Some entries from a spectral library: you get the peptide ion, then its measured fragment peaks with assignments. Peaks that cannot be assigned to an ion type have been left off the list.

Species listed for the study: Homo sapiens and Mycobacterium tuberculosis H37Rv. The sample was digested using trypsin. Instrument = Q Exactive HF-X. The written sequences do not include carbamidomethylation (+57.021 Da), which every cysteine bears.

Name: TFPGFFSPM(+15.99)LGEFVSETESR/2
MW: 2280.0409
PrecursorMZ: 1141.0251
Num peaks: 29
120.081 75 imm. F
155.081 64 internal-PG
175.119 12 y1
221.128 53 a2
249.125 22 b2
262.148 34 y2
302.149 100 internal-FPG
385.186 10 b4-H2O
449.217 32 internal-FPGF
492.240 25 y4
532.255 16 b5-H2O
536.249 40 internal-PGFFS
621.282 10 y5
679.323 9 b6-H2O
708.315 46 y6
717.347 13 y13-CH4SO(2+)
749.347 32 y13(2+)
807.383 20 y7
954.451 32 y8
984.968 27 y18-CH4SO(2+)
1016.965 38 y18(2+)
1083.493 13 y9
1253.599 24 y11
1433.688 87 y13-CH4SO
1497.686 56 y13
1520.720 32 y14-CH4SO
1584.718 25 y14
1667.788 15 y15-CH4SO
1731.785 10 y15
Reliability: 0.99

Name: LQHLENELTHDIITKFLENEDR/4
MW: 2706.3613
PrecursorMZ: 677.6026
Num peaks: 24
102.055 9 imm. E
110.072 70 imm. H
120.081 100 imm. F
175.119 36 y1
215.139 10 internal-LT
223.155 11 internal-HL-CO
225.124 8 b2-NH3
230.150 12 internal-TK
242.150 13 b2
251.150 17 internal-HL
290.146 17 y2
379.209 18 b3
533.232 24 y4
617.315 9 y20(4+)
617.565 8 y20(4+)+i
662.274 39 y5
665.824 14 b11(2+)
746.885 10 y12(2+)
775.359 37 y6
822.749 9 y20(3+)
864.419 8 b7
922.424 34 y7
1050.522 11 y8
1151.567 19 y9
Reliability: 0.90